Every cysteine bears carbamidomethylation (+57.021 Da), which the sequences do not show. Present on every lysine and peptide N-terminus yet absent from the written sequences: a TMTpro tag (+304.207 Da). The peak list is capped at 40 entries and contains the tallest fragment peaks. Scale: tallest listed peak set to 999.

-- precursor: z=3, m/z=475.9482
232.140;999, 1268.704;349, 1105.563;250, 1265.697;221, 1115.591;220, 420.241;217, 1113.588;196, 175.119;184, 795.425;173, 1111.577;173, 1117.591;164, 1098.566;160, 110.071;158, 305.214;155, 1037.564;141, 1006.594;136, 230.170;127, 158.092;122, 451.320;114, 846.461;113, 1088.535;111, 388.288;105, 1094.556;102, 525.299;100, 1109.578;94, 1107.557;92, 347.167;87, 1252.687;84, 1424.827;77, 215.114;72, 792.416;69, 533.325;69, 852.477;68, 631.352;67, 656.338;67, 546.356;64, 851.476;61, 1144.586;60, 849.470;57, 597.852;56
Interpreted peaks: 175.119 y1 | 232.140 y2 | 347.167 y3 | 1006.594 y6 | 420.241 b1 | 533.325 b2 | 597.852 b5^2+ | 158.092 y1-17 | 215.114 y2-17 | 305.214 cleaved tag
Peptide matches:
* DLNKDGR	0.99
Chemical formula: C48[13C]14H106N14[15N]4O19 | Matched intensity: 35% | Cleavages seen: 5 of 6 | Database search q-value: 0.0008 | Protein: Reticulocalbin-3 (Rcn3, Q8BH97) | Neutral mass: 1424.823 Da | Order not fixed by the main ion series: N3-K4

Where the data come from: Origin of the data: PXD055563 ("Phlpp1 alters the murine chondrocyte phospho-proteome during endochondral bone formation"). The sample was taken from Mus musculus. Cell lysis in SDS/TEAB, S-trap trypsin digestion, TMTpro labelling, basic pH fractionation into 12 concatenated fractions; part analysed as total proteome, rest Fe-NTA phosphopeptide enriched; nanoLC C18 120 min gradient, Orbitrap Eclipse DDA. Sample conditions: material: chondrocytes; extract: total protein (unenriched); fraction: 04. Digestion of the proteins employed trypsin.